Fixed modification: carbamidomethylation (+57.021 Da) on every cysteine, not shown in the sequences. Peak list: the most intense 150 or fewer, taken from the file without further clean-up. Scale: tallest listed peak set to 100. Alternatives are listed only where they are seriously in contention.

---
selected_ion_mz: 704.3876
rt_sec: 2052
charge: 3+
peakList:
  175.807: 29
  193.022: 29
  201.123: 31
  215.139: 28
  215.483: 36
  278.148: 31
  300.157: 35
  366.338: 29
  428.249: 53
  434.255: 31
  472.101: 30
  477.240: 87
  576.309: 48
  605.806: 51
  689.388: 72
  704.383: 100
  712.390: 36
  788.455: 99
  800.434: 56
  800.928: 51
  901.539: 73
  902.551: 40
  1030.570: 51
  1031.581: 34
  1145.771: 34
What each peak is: 477.240 -> y5, 576.309 -> y6, 689.388 -> y7, 788.455 -> y8, 901.539 -> y9, 1030.570 -> y10, 428.249 -> b4, 605.806 -> b11^2, 712.390 -> y14-17^2, 704.383 -> precursor^3, 1031.581 -> y10 isotope
Candidate: DAKIDKSSVHEIVLVGGSTR - 0.90
Mods: none | Chemical formula: C90H155N27O31 | Mass error: +1.3 ppm | Protein match: Endoplasmic reticulum chaperone BIP (ASPBRDRAFT_54786, A0A1L9UND1) | Taxon: Aspergillus brasiliensis | Neutral mass: 2110.141 Da

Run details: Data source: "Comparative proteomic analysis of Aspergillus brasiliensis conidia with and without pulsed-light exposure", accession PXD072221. Organism of origin: Aspergillus brasiliensis CBS 101740. Recorded for this sample: strain: CBS 101740; material: conidia; treatment: pulsed light; dose: 1.24 J/cm2. Enzyme: trypsin. Which instrument? Q Exactive HF.